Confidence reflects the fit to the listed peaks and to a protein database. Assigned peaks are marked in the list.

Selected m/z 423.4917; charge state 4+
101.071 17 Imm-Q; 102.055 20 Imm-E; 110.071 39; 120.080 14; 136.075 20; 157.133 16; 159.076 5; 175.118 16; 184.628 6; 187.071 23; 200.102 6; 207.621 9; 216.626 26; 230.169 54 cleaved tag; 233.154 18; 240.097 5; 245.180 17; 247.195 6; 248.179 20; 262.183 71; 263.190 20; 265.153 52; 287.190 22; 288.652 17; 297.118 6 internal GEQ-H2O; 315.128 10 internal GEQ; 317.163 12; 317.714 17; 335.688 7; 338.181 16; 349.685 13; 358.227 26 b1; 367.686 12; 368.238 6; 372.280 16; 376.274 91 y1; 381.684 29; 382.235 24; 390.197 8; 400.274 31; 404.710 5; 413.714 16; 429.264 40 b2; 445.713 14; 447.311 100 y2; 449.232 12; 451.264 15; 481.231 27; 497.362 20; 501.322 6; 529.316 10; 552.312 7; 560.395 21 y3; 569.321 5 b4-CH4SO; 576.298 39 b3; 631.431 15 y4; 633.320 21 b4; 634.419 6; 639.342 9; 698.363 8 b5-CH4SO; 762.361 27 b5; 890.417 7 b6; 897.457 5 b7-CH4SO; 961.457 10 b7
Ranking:
* [+229.1629]-QAM[+15.9949]GEQAVALAK[+229.1629] 99%
Mods: a TMT 6/10/11-plex tag on the N-terminus, oxidation on M3 and a TMT 6/10/11-plex tag on K12
Chemical formula: C67[13C]8H129N17[15N]2O22S
Protein match: Propionyl-CoA carboxylase alpha chain, mitochondrial (Pcca, Q91ZA3)
Taxon: Mus musculus
Neutral mass: 1689.938 Da
Order not fixed by the main ion series: none

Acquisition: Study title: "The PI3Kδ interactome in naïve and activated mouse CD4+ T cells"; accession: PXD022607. The sample material stems from Mus musculus. Sample details: material: CD4+ T cell blasts; extract: streptavidin affinity purification; mixed: p110δ-AviTag vs control pull-down, unstimulated vs TCR-stimulated. The proteins had been digested by trypsin. Note that the data were acquired on Q Exactive Plus with HCD fragmentation.